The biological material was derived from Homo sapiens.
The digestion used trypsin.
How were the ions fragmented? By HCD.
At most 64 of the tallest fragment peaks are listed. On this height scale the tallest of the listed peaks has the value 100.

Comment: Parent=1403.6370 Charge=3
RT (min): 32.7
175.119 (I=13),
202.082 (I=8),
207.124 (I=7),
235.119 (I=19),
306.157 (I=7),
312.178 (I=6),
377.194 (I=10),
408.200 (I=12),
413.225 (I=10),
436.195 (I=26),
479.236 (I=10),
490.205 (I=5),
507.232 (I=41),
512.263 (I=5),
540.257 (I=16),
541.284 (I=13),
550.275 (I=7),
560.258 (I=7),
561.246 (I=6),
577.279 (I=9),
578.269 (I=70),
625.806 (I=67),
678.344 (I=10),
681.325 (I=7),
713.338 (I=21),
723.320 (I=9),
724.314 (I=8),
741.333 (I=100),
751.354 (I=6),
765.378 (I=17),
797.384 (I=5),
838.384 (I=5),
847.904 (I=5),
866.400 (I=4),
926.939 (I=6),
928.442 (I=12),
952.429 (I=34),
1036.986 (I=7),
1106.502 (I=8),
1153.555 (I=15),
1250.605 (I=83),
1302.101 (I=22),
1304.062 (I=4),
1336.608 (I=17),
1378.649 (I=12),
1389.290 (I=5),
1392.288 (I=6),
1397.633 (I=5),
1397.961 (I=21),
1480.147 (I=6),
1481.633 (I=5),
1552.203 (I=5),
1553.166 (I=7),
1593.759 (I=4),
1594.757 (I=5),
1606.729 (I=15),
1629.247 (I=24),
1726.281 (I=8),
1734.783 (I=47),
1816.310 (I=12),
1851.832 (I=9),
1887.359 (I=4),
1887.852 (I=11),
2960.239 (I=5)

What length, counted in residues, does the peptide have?
The peptide has 39 residues.

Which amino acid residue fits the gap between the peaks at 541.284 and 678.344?
Delta = 137.060; match: histidine (H) (residue mass 137.059).

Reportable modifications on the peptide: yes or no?
No.

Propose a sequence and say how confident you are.
SNPHAAYPNPGPSTSQPQSSMGYSATSQQPPQYSHQTHR
Match probability: 99%
Other possibilities: none found

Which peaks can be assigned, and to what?
175.119 y1, 312.178 y2, 413.225 y3, 541.284 y4, 678.344 y5, 765.378 y6, 928.442 y7, 1153.555 y9, 577.279 y9^2+, 1250.605 y10, 625.806 y10^2+, 1593.759 y13, 797.384 y13^2+, 847.904 y14^2+, 926.939 y16^2+, 1036.986 y18^2+, 1302.101 y23^2+, 1552.203 y28^2+, 1629.247 y30^2+, 1734.783 y32^2+, 1816.310 y33^2+, 1851.832 y34^2+, 1887.359 y35^2+, 1336.608 y37^3+, 202.082 b2, 436.195 b4, 507.232 b5, 578.269 b6, 741.333 b7, 838.384 b8, 952.429 b9, 1106.502 b11, 1606.729 b16, 1480.147 b29^2+, 681.325 y11-NH3^2+, 1726.281 y32-NH3^2+, 490.205 b5-NH3, 560.258 b6-H2O, 561.246 b6-NH3, 723.320 b7-H2O, 724.314 b7-NH3, 408.200 a4, 479.236 a5, 550.275 a6, 713.338 a7, 1397.633 precursor-H2O^3+, 1397.961 precursor-NH3^3+, 207.124 int(PH-CO), 235.119 int(PH), 306.157 int(PHA), 377.194 int(PHAA), 540.257 int(PHAAY), 1594.757 y13 isotope, 1887.852 y35^2+ isotope